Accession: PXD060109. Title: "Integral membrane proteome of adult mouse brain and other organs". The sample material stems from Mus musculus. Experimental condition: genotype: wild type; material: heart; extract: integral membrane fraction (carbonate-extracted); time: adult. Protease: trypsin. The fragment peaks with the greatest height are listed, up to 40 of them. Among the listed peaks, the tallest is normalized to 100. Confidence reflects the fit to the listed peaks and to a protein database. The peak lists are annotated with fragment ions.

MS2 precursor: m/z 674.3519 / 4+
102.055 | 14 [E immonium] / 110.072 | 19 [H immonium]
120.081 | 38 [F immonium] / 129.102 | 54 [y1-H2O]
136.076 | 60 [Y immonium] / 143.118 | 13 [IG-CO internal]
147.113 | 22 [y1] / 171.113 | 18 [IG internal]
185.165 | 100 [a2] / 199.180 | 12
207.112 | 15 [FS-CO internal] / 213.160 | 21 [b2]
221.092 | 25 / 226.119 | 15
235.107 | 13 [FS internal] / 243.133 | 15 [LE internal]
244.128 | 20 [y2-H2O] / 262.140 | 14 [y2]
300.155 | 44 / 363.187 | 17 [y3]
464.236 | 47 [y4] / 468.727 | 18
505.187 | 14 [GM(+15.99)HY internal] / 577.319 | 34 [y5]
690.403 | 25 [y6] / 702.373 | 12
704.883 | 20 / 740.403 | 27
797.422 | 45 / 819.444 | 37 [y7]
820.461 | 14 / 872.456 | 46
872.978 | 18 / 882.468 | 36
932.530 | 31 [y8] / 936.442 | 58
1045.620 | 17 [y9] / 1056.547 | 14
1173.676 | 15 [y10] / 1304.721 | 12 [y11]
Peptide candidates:
1) VIGM(+15.99)HYFSPVDKMQLLEIITTDK - 0.80
2) VIGMHYFSPVDKM(+15.99)QLLEIITTDK - 0.15
Organism: Mus musculus